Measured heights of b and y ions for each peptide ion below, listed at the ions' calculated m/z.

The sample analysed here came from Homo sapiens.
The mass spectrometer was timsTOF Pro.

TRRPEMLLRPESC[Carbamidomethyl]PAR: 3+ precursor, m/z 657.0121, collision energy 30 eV
577.335 (1.000) "b9^2", 590.271 (0.169) "y5", 640.353 (0.584) "b5", 665.342 (0.154) "y11^2", 778.390 (0.662) "y13^2", 816.367 (0.308) "y7", 856.440 (0.385) "y14^2", 884.477 (0.569) "b7", 897.959 (0.508) "b15^2", 997.561 (0.400) "b8"

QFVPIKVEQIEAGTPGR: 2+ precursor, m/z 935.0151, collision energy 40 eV
276.134 (1.000) "b2", 329.193 (0.609) "y3", 375.203 (0.812) "b3", 430.241 (0.725) "y4", 487.262 (0.304) "y5", 558.299 (0.145) "y6", 713.434 (0.159) "b6", 800.426 (0.145) "y8", 812.503 (0.870) "b7", 928.485 (0.333) "y9",
1057.527 (0.507) "y10", 1284.691 (0.826) "y12", 1494.828 (0.304) "y14"

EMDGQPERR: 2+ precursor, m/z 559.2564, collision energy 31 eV
331.220 (0.351) "y2", 460.263 (1.000) "y3", 557.315 (0.987) "y4", 561.197 (0.597) "b5", 742.395 (0.559) "y6", 787.293 (0.636) "b7", 943.394 (0.299) "b8"

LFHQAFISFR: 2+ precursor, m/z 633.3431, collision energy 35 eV
398.219 (1.000) "b3", 409.219 (0.541) "y3", 522.303 (0.392) "y4", 597.314 (0.729) "b5", 669.372 (0.365) "y5", 740.409 (0.338) "y6", 744.383 (0.554) "b6", 868.468 (0.608) "y7", 1091.567 (0.270) "b9"

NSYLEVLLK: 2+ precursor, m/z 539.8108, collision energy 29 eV
260.197 (0.325) "y2", 365.146 (0.198) "b3", 373.281 (0.246) "y3", 472.349 (0.095) "y4", 478.230 (0.246) "b4", 601.392 (0.833) "y5", 607.272 (0.087) "b5", 706.341 (0.103) "b6", 714.476 (1.000) "y6", 819.425 (0.278) "b7",
877.539 (0.365) "y7", 964.571 (0.175) "y8"

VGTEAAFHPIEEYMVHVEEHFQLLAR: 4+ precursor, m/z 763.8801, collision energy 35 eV
258.145 (0.775) "b3", 359.240 (0.472) "y3", 374.229 (0.360) "y6^2", 407.198 (0.461) "b8^2", 472.324 (0.618) "y4", 529.262 (0.461) "b6", 600.383 (0.708) "y5", 621.336 (0.528) "y10^2", 676.330 (1.000) "b7", 689.865 (0.686) "y11^2",
722.841 (0.416) "b13^2", 747.451 (0.281) "y6", 813.389 (0.112) "b8", 884.510 (0.427) "y7", 886.451 (0.674) "y14^2", 906.425 (0.393) "b16^2", 950.972 (0.618) "y15^2", 1015.494 (0.472) "y16^2", 1020.480 (0.259) "b18^2", 1072.036 (0.494) "y17^2",
1120.562 (0.955) "y18^2", 1142.595 (0.112) "y9", 1241.664 (0.641) "y10", 1298.144 (0.315) "y21^2", 1575.715 (0.225) "b14"

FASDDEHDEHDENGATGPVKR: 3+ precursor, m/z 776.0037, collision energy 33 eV
514.778 (0.412) "y10^2", 556.357 (0.574) "y5", 592.218 (0.323) "b10^2", 657.404 (0.162) "y6", 714.253 (0.412) "b12^2", 728.441 (1.000) "y7", 771.274 (0.338) "b13^2", 799.785 (0.618) "b14^2", 802.300 (0.309) "b7", 899.506 (0.353) "y9",
1010.933 (0.750) "y18^2", 1028.548 (0.147) "y10", 1054.449 (0.721) "y19^2", 1143.575 (0.309) "y11"

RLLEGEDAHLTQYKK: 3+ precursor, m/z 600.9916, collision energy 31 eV
270.192 (0.223) "b2", 275.208 (0.301) "y2", 383.277 (0.124) "b3", 438.271 (0.342) "y3", 459.264 (1.000) "y7^2", 494.782 (0.523) "y8^2", 511.257 (0.647) "b9^2", 512.319 (0.067) "b4", 552.296 (0.901) "y9^2", 566.330 (0.135) "y4",
567.799 (0.477) "b10^2", 569.341 (0.285) "b5", 618.323 (0.860) "b11^2", 667.377 (0.953) "y5", 682.352 (0.446) "b12^2", 698.383 (0.306) "b6", 763.884 (0.321) "b13^2", 766.391 (0.285) "y13^2", 780.461 (0.456) "y6", 813.410 (0.544) "b7",
827.931 (0.238) "b14^2", 884.447 (0.720) "b8", 917.520 (0.233) "y7", 988.557 (0.270) "y8", 1021.506 (0.342) "b9", 1134.590 (0.104) "b10", 1235.638 (0.135) "b11", 1363.696 (0.145) "b12"

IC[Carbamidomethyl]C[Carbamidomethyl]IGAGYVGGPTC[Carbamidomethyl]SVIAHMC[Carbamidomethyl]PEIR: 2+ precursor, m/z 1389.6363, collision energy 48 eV
514.298 (0.690) "y4", 674.329 (1.000) "y5", 805.370 (0.338) "y6", 994.448 (0.338) "b9", 1013.466 (0.761) "y8", 1108.491 (0.507) "b11"

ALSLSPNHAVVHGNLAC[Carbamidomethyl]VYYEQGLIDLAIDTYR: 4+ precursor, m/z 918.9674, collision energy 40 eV
439.230 (0.369) "y3", 446.238 (0.446) "b9^2", 554.257 (0.569) "y4", 642.346 (1.000) "b13^2", 667.341 (0.708) "y5", 689.372 (0.508) "y12^2", 738.378 (0.323) "y6", 851.462 (0.631) "y7", 920.978 (0.815) "b18^2", 966.489 (0.369) "y8",
966.491 (0.354) "y16^2", 1002.510 (0.662) "b19^2", 1046.506 (0.154) "y17^2", 1079.573 (0.477) "y9", 1084.041 (0.662) "b20^2", 1148.563 (0.215) "b21^2", 1241.103 (0.185) "b23^2"

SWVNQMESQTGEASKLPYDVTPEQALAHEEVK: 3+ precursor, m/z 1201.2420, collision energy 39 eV
246.181 (0.535) "y2", 375.224 (1.000) "y3", 487.230 (0.663) "b4", 504.266 (0.267) "y4", 615.289 (0.419) "b5", 625.822 (0.826) "y11^2", 641.325 (0.570) "y5", 676.346 (0.360) "y12^2", 712.362 (0.314) "y6", 725.880 (0.326) "y13^2",
875.372 (0.116) "b7", 888.915 (0.546) "b16^2", 913.452 (0.116) "y16^2", 962.404 (0.500) "b8", 1034.042 (0.279) "y18^2", 1077.557 (0.256) "y19^2", 1113.076 (0.140) "y20^2", 1250.638 (0.244) "y11", 1256.632 (0.256) "y23^2", 1389.140 (0.512) "b25^2",
1549.730 (0.116) "b28^2"

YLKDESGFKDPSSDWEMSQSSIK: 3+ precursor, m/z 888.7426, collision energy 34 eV
405.250 (0.099) "b3", 434.261 (0.376) "y4", 520.277 (0.723) "b4", 534.772 (0.584) "b9^2", 592.285 (0.416) "b10^2", 649.319 (0.564) "b5", 649.352 (0.485) "y6", 684.328 (0.396) "b12^2", 727.844 (0.515) "b13^2", 736.351 (0.465) "b6",
741.332 (0.426) "y13^2", 780.392 (0.436) "y7", 785.357 (1.000) "b14^2", 862.893 (0.307) "y15^2", 909.435 (0.228) "y8", 940.441 (0.218) "b8", 942.918 (0.624) "b16^2", 1008.438 (0.396) "b17^2", 1008.454 (0.515) "y18^2", 1072.976 (0.396) "y19^2",
1095.514 (0.119) "y9", 1115.984 (0.346) "b19^2", 1159.500 (0.267) "b20^2", 1183.563 (0.782) "b10", 1194.537 (0.109) "y21^2", 1210.541 (0.356) "y10", 1259.558 (0.228) "b22^2", 1384.605 (0.228) "y12"